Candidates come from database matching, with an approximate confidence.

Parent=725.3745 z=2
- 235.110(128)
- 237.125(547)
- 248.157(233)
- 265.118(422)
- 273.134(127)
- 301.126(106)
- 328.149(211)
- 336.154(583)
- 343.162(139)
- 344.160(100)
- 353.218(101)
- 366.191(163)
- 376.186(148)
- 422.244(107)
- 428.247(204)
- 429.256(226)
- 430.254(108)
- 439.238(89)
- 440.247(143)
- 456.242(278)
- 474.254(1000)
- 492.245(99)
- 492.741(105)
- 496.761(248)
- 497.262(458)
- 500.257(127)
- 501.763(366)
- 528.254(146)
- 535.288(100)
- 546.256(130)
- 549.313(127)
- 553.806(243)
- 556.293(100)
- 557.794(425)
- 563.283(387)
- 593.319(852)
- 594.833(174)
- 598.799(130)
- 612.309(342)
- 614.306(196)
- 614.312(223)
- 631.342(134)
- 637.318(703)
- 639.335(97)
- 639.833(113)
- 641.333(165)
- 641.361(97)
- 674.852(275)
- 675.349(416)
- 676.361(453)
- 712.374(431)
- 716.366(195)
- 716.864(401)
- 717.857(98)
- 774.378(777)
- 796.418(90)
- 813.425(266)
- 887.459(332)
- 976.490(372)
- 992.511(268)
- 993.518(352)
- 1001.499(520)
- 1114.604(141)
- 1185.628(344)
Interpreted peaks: 248.157: y2; 474.254: y4; 637.318: y5; 774.378: y6; 887.459: y7; 1001.499: y8; 1114.604: y9; 557.794: y9^2; 1185.628: y10; 593.319: y10^2; 674.852: y11^2; 265.118: b2; 336.154: b3; 563.283: b5; 676.361: b6; 813.425: b7; 976.490: b8; 456.242: y4-H2O; 492.245: y8-H2O^2; 492.741: y8-NH3^2; 546.256: b5-NH3; 237.125: a2; 535.288: a5; 716.366: parent-H2O^2; 716.864: parent-NH3^2; 235.110: int(YA); 273.134: int(HY-CO); 301.126: int(HY); 328.149: int(PET); 528.254: int(NIHY); 675.349: y11^2 13C
Proposed sequence: TYAINIHYPETK (99%)
Mods: none
Formula: C67H100N16O20
Matched intensity: 64%
Backbone bonds with an ion: 9 of 11
Observed mass: 1448.734 Da
Residues the ladder does not order: P9-E10, T11-K12

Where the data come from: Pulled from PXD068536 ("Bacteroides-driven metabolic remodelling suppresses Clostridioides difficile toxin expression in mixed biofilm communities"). Sample species: Phocaeicola dorei CL02T00C15. Conditions of this sample: strain: CL02T00C15; medium: SAB+ broth. Cleavage enzyme: trypsin. Acquired on timsTOF Pro.